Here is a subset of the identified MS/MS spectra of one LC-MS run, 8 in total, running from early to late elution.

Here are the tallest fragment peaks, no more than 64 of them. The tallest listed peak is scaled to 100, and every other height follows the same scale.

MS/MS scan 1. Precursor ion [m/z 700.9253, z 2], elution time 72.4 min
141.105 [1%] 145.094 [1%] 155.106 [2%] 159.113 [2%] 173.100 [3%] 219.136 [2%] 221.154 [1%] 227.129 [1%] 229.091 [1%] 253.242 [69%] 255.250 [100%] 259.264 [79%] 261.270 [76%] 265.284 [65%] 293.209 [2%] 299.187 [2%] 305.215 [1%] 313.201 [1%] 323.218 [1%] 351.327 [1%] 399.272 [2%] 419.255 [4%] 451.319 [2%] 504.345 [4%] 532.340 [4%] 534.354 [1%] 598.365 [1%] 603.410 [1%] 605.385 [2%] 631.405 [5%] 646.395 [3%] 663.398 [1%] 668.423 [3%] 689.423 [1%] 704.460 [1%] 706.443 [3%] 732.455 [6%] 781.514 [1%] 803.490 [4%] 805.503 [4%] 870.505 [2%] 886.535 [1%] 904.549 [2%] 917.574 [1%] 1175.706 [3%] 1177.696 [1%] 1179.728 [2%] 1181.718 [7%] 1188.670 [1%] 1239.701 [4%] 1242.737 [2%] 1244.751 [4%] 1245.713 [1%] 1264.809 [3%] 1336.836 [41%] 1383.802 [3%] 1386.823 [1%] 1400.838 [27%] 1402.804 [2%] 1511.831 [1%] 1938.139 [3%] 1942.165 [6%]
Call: [+304.2071]-NIVTAM[+15.9949]K[+304.2071]
ID confidence: 90%
Precursor mass error: +0.4 ppm
Explained intensity: 12%
Annotation: 1400.84 [precursor], 732.46 [b4], 631.41 [b3], 532.34 [b2], 803.49 [b5], 504.35 [a2], 419.26 [b1], 805.50 [y5-CH4SO], 706.44 [y4-CH4SO], 451.32 [y1], 305.22 [tag ion], 534.35 [y2-CH4SO], 886.54 [b6-CH4SO], 704.46 [a4], 603.41 [a3]

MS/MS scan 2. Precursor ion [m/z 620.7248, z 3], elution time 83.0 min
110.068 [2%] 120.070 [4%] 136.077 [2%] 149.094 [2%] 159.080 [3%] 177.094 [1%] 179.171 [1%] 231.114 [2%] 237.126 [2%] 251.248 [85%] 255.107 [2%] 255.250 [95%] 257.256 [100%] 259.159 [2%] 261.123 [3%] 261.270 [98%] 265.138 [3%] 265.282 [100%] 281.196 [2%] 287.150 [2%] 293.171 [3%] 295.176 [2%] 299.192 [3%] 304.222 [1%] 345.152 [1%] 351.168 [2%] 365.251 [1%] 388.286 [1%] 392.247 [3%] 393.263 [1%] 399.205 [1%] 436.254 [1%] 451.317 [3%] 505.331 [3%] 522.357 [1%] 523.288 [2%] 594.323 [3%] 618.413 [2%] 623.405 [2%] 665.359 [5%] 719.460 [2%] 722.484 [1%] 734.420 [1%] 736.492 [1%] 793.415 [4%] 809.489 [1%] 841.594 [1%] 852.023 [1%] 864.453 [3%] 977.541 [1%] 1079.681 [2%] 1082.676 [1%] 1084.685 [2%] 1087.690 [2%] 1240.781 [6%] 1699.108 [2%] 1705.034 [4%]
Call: [+304.2071]-MSAAQALK[+304.2071]K[+304.2071]
ID confidence: 90%
Precursor mass error: +2.2 ppm
Explained intensity: 4%
Annotation: 665.36 [b4], 793.42 [b5], 451.32 [y1], 594.32 [b3], 864.45 [b6], 523.29 [b2], 977.54 [b7], 436.25 [b1]

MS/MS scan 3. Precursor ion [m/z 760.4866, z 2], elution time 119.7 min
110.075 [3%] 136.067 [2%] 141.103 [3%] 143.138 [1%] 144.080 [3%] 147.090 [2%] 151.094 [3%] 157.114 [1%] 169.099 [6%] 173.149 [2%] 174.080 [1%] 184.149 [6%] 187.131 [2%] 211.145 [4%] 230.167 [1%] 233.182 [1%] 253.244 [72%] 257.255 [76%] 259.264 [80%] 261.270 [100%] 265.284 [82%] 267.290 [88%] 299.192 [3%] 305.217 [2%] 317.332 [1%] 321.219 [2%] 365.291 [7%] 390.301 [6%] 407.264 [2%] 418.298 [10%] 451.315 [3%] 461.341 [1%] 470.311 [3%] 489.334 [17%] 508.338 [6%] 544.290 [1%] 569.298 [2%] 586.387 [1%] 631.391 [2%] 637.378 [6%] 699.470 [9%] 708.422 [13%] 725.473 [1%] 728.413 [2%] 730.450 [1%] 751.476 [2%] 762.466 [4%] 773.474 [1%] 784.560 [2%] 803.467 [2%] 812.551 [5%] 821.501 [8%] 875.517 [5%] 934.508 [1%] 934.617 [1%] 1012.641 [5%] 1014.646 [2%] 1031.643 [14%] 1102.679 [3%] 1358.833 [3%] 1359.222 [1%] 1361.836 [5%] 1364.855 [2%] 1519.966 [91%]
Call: [+304.2071]-LAPLLAEGK[+304.2071]
ID confidence: 90%
Precursor mass error: -2.9 ppm
Explained intensity: 25%
Annotation: 1519.97 [precursor], 489.33 [b2], 1031.64 [y7], 708.42 [y4], 418.30 [b1], 699.47 [b4], 821.50 [y5], 508.34 [y2], 637.38 [y3], 390.30 [a1], 1012.64 [b7], 812.55 [b5], 1102.68 [y8], 451.32 [y1], 784.56 [a5], 751.48 [precursor-H2O++], 461.34 [a2], 586.39 [b3]

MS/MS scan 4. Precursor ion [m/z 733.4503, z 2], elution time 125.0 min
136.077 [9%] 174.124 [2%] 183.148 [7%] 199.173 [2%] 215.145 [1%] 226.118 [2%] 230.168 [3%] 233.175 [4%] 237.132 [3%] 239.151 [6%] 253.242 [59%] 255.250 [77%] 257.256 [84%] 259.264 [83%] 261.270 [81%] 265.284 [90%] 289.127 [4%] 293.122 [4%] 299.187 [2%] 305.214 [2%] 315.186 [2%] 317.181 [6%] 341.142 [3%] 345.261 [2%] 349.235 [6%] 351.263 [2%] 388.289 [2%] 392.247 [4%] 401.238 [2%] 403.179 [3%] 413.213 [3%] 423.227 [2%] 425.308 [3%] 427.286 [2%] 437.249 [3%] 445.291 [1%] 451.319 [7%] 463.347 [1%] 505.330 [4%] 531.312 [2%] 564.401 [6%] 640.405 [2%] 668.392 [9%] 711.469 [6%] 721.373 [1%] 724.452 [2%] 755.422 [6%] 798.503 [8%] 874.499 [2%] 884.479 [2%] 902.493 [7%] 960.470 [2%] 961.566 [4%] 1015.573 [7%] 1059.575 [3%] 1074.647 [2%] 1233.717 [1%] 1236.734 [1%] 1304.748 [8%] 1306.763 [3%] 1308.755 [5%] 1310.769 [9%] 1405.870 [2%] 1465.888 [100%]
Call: [+304.2071]-SLYSFIK[+304.2071]
ID confidence: 90%
Precursor mass error: +1.6 ppm
Explained intensity: 24%
Annotation: 1465.89 [precursor], 136.08 [Y immonium], 668.39 [b3], 798.50 [y4], 902.49 [b5], 451.32 [y1], 1015.57 [b6], 755.42 [b4], 711.47 [y3], 564.40 [y2], 392.25 [b1], 505.33 [b2], 961.57 [y5], 1074.65 [y6], 640.41 [a3], 305.21 [tag ion], 884.48 [b5-H2O], 874.50 [a5]

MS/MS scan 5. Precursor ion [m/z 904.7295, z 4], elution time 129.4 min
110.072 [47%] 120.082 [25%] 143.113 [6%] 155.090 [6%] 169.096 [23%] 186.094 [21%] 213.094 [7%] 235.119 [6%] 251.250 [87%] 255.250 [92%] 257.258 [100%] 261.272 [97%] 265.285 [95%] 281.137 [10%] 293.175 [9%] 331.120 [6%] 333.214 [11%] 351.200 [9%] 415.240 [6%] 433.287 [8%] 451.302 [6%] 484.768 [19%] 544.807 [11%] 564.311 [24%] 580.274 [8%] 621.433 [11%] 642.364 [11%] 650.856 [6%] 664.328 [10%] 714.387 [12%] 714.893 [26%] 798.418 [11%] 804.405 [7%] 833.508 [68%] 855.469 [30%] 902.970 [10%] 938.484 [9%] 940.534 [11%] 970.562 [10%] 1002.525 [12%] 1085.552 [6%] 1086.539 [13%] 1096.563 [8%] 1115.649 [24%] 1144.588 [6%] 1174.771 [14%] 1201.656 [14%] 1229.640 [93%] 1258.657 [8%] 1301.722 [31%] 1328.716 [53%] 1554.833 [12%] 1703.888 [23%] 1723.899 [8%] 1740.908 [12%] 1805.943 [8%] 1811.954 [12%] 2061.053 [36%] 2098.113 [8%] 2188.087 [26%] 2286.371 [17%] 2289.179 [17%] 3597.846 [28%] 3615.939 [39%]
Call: [+304.2071]-AGMPHGLFNVVQGGAATGQFLC[+57.0215]QHPDVAK[+304.2071]
ID confidence: 99%
Precursor mass error: +4.2 ppm
Explained intensity: 35%
Annotation: 1229.64 [b9], 833.51 [y5], 1328.72 [b10], 110.07 [H immonium], 2061.05 [y17], 120.08 [F immonium], 564.31 [b3], 1703.89 [y12], 484.77 [b7++], 1086.54 [y18-NH3++], 1811.95 [b16], 714.39 [b11++], 1002.53 [y16++], 1740.91 [b15], 798.42 [b5], 621.43 [y3], 902.97 [y13++], 970.56 [y6], 938.48 [y14++], 1723.90 [b15-NH3], 1258.66 [y8], 2098.11 [b19], 1144.59 [y19++]

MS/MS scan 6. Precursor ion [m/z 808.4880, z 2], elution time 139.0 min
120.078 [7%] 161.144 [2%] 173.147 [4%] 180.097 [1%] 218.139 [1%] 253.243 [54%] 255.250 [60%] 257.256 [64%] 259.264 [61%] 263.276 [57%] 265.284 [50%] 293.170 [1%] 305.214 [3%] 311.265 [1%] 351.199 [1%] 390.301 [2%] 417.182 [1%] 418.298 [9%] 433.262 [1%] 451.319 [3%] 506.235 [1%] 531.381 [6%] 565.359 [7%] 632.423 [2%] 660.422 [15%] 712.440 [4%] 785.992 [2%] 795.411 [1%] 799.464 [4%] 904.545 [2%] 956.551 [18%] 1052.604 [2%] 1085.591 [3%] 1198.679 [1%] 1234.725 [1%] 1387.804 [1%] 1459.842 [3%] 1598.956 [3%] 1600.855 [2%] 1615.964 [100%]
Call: [+304.2071]-LIEPFFNK[+304.2071]
ID confidence: 90%
Precursor mass error: -1.0 ppm
Explained intensity: 30%
Annotation: 1615.96 [precursor], 956.55 [y5], 660.42 [b3], 418.30 [b1], 565.36 [y2], 531.38 [b2], 1085.59 [y6], 305.21 [tag ion], 451.32 [y1], 632.42 [a3], 904.55 [b5], 390.30 [a1], 1198.68 [y7]

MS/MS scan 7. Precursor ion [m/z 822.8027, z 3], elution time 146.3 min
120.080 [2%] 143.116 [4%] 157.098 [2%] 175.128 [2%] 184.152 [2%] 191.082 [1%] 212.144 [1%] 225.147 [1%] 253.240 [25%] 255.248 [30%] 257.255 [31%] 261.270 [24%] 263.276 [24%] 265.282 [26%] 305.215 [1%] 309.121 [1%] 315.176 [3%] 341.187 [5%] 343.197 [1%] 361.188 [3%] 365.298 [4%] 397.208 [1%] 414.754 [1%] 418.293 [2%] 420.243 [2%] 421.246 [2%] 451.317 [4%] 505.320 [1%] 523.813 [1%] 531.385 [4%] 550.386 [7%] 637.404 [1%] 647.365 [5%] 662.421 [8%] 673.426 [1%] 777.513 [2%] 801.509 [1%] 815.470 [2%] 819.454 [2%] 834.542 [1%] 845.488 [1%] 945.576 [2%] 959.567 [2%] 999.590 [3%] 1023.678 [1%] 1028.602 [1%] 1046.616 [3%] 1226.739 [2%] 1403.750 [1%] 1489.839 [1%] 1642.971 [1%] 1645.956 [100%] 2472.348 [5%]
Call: [+304.2071]-ILMPSLSPTMEQGNIVK[+304.2071]
ID confidence: 90%
Precursor mass error: -0.8 ppm
Explained intensity: 10%
Annotation: 662.42 [b3], 550.39 [y2], 451.32 [y1], 531.39 [b2], 1046.62 [b7], 418.29 [b1], 945.58 [y6-NH3], 777.51 [y4], 305.22 [tag ion], 1028.60 [b7-H2O], 1403.75 [y10-NH3], 834.54 [y5]

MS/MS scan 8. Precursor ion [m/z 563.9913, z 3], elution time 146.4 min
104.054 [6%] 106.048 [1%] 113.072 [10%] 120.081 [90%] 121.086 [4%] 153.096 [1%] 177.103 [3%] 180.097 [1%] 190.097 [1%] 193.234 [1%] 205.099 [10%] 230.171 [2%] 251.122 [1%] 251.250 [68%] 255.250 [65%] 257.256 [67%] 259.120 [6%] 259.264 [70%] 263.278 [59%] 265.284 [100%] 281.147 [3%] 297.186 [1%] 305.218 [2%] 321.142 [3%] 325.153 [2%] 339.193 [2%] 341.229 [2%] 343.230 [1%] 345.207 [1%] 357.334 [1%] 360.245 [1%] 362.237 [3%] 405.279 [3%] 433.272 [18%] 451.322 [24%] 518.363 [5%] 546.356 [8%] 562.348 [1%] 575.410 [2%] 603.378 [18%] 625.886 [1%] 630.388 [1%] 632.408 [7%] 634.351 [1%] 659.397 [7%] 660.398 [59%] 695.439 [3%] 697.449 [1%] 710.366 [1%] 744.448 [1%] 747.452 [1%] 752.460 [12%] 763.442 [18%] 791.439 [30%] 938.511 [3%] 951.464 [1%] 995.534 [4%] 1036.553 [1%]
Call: [+304.2071]-GALGGMFGMLK[+304.2071]
ID confidence: 99%
Precursor mass error: -4.9 ppm
Explained intensity: 38%
Annotation: 120.08 [F immonium], 660.40 [b5], 791.44 [b6], 451.32 [y1], 433.27 [b2], 763.44 [a6], 603.38 [b4], 752.46 [y4], 546.36 [b3], 632.41 [a5], 104.05 [M immonium], 518.36 [a3], 995.53 [b8], 121.09 [F immonium isotope], 405.28 [a2], 938.51 [b7], 695.44 [y3], 362.24 [b1]

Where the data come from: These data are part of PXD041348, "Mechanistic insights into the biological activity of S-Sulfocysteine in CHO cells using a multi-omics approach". The sample comes from Cricetulus griseus. The study examines how S-sulfocysteine, a cysteine derivative used in feeds, is taken up and metabolized by antibody-producing CHO-K1 GS cells during a fed-batch process. Cells fed cysteine or S-sulfocysteine were sampled over culture days for metabolomics and TMT-based proteomics. These runs are high-pH fractions of one TMT-multiplexed day-10 proteome sample. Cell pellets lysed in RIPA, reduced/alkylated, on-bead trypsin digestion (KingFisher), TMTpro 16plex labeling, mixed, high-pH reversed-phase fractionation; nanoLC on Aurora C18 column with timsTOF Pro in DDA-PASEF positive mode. Conditions of this sample: run type: fraction series; strain: CHO-K1 GS; material: cells; extract: tryptic peptides, high pH reversed-phase fraction; fraction: fraction 4. Protein digestion was performed with trypsin. Recorded on timsTOF Pro.